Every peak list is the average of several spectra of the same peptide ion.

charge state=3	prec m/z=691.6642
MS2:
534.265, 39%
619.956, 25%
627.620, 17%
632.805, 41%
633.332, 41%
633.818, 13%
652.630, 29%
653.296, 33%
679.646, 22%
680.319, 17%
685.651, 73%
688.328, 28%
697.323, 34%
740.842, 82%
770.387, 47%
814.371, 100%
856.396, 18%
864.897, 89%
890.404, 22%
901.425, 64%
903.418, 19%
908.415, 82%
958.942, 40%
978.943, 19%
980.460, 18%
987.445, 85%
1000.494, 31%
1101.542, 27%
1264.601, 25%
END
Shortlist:
- VGTSTFSEYTVMHVGC(+57.02)VAK, probability 0.99
Elemental formula: C90H141N23O29S2
From protein: Alcohol dehydrogenase 1 (ADH1, P00333)
Protein's organism: Zea mays
Residues the ladder does not order: G15-K19
Peaks accounted for: {"534.265": "y5", "632.805": "y11 2+", "633.332": "y6", "680.319": "b7", "685.651": "parent-H2O 3+", "688.328": "y12-H2O 2+", "697.323": "y12 2+", "740.842": "y13 2+", "770.387": "y7", "814.371": "y14 2+", "864.897": "y15 2+", "901.425": "y8", "908.415": "y16 2+", "958.942": "y17 2+", "978.943": "y18-NH3 2+", "987.445": "y18 2+", "1000.494": "y9", "1101.542": "y10", "1264.601": "y11"}

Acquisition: Taxonomy: Zea mays. Acquired with CID fragmentation.